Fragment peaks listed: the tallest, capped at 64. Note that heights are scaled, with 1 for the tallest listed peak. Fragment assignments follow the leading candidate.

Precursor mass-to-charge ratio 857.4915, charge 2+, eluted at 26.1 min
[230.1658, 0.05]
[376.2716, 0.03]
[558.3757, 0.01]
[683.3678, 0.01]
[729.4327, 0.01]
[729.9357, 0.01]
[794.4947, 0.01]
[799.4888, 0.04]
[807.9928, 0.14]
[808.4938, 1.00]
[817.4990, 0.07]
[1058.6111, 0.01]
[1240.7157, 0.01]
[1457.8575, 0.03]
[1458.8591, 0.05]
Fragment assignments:
y1: 376.2716
b5: 1058.6111
y3-H3PO4: 558.3757
b7-H3PO4: 1240.7157
prec-H3PO4++: 808.4938
Likeliest peptide: [TMT6plex]-EK[TMT6plex]VNELS[Phospho]K[TMT6plex]
Match probability: 90%
Formula: C64[13C]12H132N14[15N]3O24P | Precursor mass error: +0.1 ppm | Intensity explained: 72% | Order not fixed by the main ion series: E1-E5, L6-S7

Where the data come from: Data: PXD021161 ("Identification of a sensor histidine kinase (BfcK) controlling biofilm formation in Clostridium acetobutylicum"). The sample derives from Clostridium acetobutylicum. Digestion enzyme: trypsin. Setup: Q Exactive, HCD.